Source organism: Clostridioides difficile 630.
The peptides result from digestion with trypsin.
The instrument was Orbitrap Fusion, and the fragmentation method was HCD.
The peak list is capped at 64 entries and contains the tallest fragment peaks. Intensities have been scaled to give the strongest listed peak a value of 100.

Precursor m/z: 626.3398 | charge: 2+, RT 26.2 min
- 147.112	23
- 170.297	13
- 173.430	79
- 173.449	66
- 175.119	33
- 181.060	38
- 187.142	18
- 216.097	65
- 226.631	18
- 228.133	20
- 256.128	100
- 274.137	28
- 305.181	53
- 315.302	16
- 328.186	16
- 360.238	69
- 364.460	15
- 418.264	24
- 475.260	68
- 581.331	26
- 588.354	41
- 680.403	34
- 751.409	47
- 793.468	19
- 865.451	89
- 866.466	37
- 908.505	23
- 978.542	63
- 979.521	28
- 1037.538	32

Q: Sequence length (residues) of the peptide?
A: Length: 11 residues.

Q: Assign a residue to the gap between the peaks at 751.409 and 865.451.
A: gap=114.042; residue=asparagine (N); residue mass=114.043

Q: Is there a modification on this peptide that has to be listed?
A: Yes. The peptide carries the following: deamidation on N8.

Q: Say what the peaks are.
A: 175.12 y1, 360.24 y3, 475.26 y4, 588.35 y5, 751.41 y6, 865.45 y7, 978.54 y8, 274.14 b3, 256.13 b3-H2O, 228.13 int(LN)

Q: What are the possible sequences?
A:
* SSVLNYLN[+0.9840]GKR | very high, 98%

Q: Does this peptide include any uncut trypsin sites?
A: 1: after K10.

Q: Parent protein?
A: tRNA N6-adenosine threonylcarbamoyltransferase (tsaD, Q18CP0), residues 219 to 229.